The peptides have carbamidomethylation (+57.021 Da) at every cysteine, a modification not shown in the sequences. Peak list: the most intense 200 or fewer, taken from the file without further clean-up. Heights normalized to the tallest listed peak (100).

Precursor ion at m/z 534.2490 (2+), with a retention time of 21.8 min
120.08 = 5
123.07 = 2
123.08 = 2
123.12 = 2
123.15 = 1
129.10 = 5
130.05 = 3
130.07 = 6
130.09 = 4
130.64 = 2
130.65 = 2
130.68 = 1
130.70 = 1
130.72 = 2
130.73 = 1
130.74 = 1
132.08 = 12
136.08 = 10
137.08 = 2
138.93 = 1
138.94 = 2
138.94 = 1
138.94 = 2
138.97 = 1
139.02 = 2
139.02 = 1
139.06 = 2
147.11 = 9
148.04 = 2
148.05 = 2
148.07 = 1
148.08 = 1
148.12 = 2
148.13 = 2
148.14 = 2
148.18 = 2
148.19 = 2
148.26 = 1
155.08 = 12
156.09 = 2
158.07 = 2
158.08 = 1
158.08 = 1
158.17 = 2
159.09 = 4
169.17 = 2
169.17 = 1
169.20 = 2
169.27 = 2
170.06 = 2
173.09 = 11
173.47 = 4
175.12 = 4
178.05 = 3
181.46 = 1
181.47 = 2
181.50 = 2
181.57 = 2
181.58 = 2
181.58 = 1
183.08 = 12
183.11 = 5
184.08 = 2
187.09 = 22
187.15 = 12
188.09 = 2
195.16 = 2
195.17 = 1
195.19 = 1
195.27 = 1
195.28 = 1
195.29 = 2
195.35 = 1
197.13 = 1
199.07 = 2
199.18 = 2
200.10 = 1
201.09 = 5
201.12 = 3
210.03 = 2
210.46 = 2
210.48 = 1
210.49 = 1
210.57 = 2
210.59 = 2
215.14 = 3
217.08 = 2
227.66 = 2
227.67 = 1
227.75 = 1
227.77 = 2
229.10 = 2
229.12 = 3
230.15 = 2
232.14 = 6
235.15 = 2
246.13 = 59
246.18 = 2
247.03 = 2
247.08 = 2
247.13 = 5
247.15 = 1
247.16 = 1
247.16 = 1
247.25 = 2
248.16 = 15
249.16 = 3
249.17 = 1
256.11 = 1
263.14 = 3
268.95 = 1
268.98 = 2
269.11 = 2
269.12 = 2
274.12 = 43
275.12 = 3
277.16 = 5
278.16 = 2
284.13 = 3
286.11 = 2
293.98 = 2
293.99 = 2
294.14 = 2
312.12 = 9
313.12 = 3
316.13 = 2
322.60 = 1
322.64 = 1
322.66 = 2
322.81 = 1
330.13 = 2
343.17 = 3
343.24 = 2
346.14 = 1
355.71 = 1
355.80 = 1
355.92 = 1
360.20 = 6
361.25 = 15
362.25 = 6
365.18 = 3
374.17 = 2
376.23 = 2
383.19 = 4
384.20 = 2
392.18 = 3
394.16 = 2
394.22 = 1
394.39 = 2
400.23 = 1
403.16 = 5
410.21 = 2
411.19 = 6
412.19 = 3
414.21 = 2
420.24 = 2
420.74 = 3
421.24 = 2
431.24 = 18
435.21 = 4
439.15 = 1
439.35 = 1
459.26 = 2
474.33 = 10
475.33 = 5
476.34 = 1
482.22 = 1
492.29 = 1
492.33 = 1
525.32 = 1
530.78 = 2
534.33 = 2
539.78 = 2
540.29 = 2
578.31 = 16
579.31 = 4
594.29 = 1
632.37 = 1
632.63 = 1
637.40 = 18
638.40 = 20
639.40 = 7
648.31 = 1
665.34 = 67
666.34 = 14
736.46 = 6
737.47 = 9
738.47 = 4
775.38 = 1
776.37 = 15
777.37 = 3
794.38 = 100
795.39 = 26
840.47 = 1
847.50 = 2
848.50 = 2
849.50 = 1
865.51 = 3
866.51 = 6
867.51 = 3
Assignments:
175.12,y1 +R
232.14,y2 +G
360.20,y3 +Q
431.24,y4 +A
578.31,y5 +F
665.34,y6 +S
794.38,y7 +E
274.12,b2 +SW
403.16,b3 +E
343.17,y3-NH3
414.21,y4-NH3
648.31,y6-NH3
776.37,y7-H2O
482.22,y8-NH3++
256.11,b2-H2O
246.13,a2
199.07,int ES-H2O
200.10,int AQ
217.08,int ES
316.13,int WE
120.08,F immonium
159.09,W immonium
275.12,b2 M+1
579.31,y5 M+1
666.34,y6 M+1
777.37,y7-H2O M+1
795.39,y7 M+1
Suggested sequence: SWESFAQGR (99%)
Modifications: none
Monoisotopic mass: 1066.4832 Da
Error: +0.2 ppm
Matched intensity: 44%
Bond coverage: 7 of 8
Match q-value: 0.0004
Species: Kuenenia stuttgartiensis
Measured neutral mass: 1066.483 Da

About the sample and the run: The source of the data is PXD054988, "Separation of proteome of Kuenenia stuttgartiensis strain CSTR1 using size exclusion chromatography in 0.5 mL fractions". Source species: Candidatus Kuenenia stuttgartensis. The proteins had been digested by trypsin. Run on Orbitrap Fusion, fragmented with HCD.